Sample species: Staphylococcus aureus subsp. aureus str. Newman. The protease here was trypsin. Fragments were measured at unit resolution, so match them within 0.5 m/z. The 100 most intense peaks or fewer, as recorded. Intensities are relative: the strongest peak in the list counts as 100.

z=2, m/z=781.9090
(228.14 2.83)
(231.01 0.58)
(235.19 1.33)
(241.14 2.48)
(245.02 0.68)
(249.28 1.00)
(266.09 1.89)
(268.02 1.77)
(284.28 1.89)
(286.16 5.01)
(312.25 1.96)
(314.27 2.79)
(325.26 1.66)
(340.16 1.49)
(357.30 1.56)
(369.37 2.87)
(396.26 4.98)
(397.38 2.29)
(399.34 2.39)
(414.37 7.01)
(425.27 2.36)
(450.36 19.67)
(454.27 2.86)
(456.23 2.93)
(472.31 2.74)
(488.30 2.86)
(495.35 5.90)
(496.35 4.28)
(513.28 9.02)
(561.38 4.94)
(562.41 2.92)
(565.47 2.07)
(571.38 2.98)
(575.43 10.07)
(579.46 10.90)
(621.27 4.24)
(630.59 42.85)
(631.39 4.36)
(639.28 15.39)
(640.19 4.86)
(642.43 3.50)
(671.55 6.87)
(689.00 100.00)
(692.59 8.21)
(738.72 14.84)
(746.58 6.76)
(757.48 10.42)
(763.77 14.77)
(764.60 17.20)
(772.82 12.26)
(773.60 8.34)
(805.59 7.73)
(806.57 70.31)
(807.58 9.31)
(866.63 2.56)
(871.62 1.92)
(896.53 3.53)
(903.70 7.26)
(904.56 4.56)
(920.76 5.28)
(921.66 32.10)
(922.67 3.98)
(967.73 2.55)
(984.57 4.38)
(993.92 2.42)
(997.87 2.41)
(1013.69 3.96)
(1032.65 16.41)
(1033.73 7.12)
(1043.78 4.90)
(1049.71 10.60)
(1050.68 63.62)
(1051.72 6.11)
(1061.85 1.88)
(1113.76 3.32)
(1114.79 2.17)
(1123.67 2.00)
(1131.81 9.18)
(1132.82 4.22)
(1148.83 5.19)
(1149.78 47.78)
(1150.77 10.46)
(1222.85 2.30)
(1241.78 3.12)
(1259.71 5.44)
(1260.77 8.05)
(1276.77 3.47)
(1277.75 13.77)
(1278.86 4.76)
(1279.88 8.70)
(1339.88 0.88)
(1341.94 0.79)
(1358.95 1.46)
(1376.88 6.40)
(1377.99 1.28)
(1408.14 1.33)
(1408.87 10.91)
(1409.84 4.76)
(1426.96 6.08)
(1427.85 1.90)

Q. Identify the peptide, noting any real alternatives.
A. {"SVVQVEDNIER[+10.0083]EK[+8.0142]": "almost certain, 99%"}

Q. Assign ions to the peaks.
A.
mz,ion
284.28,y2
286.16,b3
396.26,b4-H2O
414.37,b4
450.36,y3
495.35,b5-H2O
513.28,b5
561.38,y4-H2O
575.43,y9²⁺
579.46,y4
630.59,y10-H2O²⁺
642.43,b6
689.00,y11²⁺
692.59,y5
738.72,y12²⁺
757.48,b7
772.82,parent-H2O²⁺
806.57,y6
807.58,y6+i
871.62,b8
921.66,y7
922.67,y7+i
984.57,b9
1032.65,y8-H2O
1033.73,y8-H2O+i
1050.68,y8
1051.72,y8+i
1113.76,b10
1114.79,b10+i
1149.78,y9
1150.77,y9+i
1259.71,y10-H2O
1260.77,y10-NH3
1277.75,y10
1278.86,y10+i
1279.88,b11
1376.88,y11
1377.99,y11+i
1408.87,b12
1409.84,b12+i

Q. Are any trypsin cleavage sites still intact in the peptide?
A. Missed sites: 0.

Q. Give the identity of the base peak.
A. The peak at m/z 689.00 is the ion y11²⁺, which here means the last 11 residues (VQVEDNIEREK), charge 2+.

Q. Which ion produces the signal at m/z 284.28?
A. For m/z 284.28, the assignment is y2: the last 2 residues (EK), charge 1+.